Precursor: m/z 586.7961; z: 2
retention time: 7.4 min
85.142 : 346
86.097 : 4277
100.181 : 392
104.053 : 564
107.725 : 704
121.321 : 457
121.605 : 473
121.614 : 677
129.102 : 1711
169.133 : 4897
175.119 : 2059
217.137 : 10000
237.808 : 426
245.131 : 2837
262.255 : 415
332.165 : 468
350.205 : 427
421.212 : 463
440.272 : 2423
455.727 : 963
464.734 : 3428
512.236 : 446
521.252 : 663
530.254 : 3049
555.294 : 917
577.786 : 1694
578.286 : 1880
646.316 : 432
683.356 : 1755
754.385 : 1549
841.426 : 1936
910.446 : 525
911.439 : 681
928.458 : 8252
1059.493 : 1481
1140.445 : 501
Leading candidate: IMSSAQDHKR
Certainty: very strong, 99%
Monoisotopic mass: 1171.5768 Da | Mass error: +0.7 ppm | Intensity explained: 81% | Residues whose order the peaks leave open: H8-K9
Matched peaks:
85.142 : 346 none
86.097 : 4277 immonium L/I
100.181 : 392 none
104.053 : 564 immonium M
107.725 : 704 none
121.321 : 457 none
121.605 : 473 none
121.614 : 677 none
129.102 : 1711 none
169.133 : 4897 none
175.119 : 2059 y1
217.137 : 10000 a2
237.808 : 426 none
245.131 : 2837 b2
262.255 : 415 none
332.165 : 468 b3
350.205 : 427 none
421.212 : 463 y7^2
440.272 : 2423 y3
455.727 : 963 y8-18^2
464.734 : 3428 y8^2
512.236 : 446 none
521.252 : 663 y9-18^2
530.254 : 3049 y9^2
555.294 : 917 y4
577.786 : 1694 p-18^2
578.286 : 1880 p-17^2
646.316 : 432 none
683.356 : 1755 y5
754.385 : 1549 y6
841.426 : 1936 y7
910.446 : 525 y8-18
911.439 : 681 y8-17
928.458 : 8252 y8
1059.493 : 1481 y9
1140.445 : 501 none

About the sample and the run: The digesting enzyme was trypsin.